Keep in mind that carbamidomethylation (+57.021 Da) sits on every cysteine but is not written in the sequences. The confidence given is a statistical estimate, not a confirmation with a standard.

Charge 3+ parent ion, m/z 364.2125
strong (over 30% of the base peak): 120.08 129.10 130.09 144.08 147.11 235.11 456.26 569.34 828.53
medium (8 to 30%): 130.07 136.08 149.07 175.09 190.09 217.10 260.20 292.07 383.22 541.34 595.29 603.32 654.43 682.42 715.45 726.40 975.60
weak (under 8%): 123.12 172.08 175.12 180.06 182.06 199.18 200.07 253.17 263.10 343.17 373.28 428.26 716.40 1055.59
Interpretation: DFLRGEIIK (firm)
Mods: none
Molecular formula: C50H83N13O14
Precursor error: -2.4 ppm
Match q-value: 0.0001
Protein match: Cytochrome P450, family 2, subfamily AD, polypeptide 3 (cyp2ad3, Q5TZ78)
Protein positions: 247-255
Taxon: Danio rerio
Precursor neutral mass: 1089.616 Da
Residues whose order the peaks leave open: R4-E6
Annotation:
  147.11 y1
  260.20 y2
  373.28 y3
  715.45 y6
  828.53 y7
  975.60 y8
  263.10 b2
  129.10 y1-H2O
  130.09 y1-NH3
  235.11 a2
  343.17 RGE internal
  456.26 LRGE internal
  120.08 F immonium

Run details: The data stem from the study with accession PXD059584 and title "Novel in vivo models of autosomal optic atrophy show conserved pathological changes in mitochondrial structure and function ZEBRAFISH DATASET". Origin (species): Danio rerio. Recorded for this sample: material: larval heads. Peptides were produced with trypsin as the protease. Measured on Q Exactive. Where isotope peaks gave a fragment's charge, it was converted to its singly charged m/z.